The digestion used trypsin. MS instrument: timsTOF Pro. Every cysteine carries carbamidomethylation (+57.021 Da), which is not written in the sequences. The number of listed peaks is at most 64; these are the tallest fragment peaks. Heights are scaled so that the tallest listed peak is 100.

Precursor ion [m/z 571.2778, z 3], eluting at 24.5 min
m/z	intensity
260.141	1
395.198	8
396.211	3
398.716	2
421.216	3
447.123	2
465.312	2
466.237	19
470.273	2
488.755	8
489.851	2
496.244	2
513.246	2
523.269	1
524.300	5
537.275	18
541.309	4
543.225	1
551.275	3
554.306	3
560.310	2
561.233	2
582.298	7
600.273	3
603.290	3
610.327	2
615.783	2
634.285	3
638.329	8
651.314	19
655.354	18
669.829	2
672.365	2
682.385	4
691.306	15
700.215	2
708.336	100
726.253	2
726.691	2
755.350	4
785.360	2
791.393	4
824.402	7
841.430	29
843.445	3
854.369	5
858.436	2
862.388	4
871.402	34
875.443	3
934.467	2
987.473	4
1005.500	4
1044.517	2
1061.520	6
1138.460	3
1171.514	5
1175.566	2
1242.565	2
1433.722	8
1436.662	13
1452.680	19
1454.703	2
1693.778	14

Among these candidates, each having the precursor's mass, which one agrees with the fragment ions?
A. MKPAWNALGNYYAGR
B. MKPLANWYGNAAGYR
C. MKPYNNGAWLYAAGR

The peptide is MKPLANWYGNAAGYR (B). Matches among the b and y ions: 3 for A, 17 for B and 5 for C.

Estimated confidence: 99%
Ion assignments: y3 395.198, y4 466.237, y5 537.275, y6 651.314, y7 708.336, y8 871.402, y10 1171.514, y11 1242.565, y13 1452.680, b2 260.141, b4 470.273, b5 541.309, b6 655.354, b7 841.430, b7(2+) 421.216, b9 1061.520, b10 1175.566, y6-NH3 634.285, y7-NH3 691.306, y8-NH3 854.369, b5-NH3 524.300, b6-NH3 638.329, b7-NH3 824.402, b8-NH3 987.473, b9-NH3 1044.517, PLANW internal 582.298